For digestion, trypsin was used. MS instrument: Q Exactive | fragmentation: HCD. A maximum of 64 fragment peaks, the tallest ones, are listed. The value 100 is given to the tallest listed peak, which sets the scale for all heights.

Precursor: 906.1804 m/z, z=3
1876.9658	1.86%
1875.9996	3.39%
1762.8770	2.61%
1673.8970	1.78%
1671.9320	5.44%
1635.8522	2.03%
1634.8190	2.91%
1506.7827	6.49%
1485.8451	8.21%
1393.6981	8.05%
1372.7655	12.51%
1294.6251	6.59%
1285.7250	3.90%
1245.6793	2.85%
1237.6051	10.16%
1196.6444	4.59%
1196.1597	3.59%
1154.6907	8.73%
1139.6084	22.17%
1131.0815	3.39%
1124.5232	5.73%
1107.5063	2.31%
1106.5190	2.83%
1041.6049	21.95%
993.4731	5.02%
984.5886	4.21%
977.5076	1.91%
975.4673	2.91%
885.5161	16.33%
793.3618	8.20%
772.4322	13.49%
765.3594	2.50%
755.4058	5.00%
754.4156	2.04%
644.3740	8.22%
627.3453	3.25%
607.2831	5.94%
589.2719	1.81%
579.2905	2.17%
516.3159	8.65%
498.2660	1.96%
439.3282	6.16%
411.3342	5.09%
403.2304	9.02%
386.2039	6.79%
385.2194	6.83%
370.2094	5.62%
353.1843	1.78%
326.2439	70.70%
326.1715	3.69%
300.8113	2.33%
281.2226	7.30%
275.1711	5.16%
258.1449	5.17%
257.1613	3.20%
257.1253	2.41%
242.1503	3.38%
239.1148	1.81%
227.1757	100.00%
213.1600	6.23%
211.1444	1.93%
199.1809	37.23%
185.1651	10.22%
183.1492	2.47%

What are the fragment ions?
275.1711 [y2] | 403.2304 [y3] | 516.3159 [y4] | 644.3740 [y5] | 772.4322 [y6] | 885.5161 [y7] | 984.5886 [y8] | 1041.6049 [y9] | 1154.6907 [y10] | 1285.7250 [y11] | 1372.7655 [y12] | 1485.8451 [y13] | 1671.9320 [y14] | 1139.6084 [y20++] | 1196.1597 [y21++] | 1245.6793 [y22++] | 227.1757 [b2] | 326.2439 [b3] | 439.3282 [b4] | 257.1613 [y2-H2O] | 258.1449 [y2-NH3] | 385.2194 [y3-H2O] | 386.2039 [y3-NH3] | 627.3453 [y5-NH3] | 755.4058 [y6-NH3] | 1131.0815 [y20-NH3++] | 199.1809 [a2] | 411.3342 [a4] | 183.1492 [IP-CO internal] | 185.1651 [LV-CO internal] | 211.1444 [IP internal] | 213.1600 [LV internal] | 242.1503 [IQ internal] | 257.1253 [QQ internal] | 326.1715 [PID internal] | 370.2094 [IQQ internal] | 498.2660 [QQLQ internal] | 607.2831 [PIDGSH internal]

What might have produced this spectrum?
LLVIPIDGSHWLSMLGVIQQLQQK
Match confidence: high, 99%

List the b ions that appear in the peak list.
b2, b3 and b4.

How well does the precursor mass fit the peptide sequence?
theoretical_mz=906.1788; error=+1.8 ppm.

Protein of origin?
UDP-glucuronosyltransferase 1A1 (Ugt1a1, Q64550), residues 32 to 55.

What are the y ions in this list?
y2, y3, y4, y5, y6, y7, y8, y9, y10, y11, y12, y13, y14, y20, y21 and y22.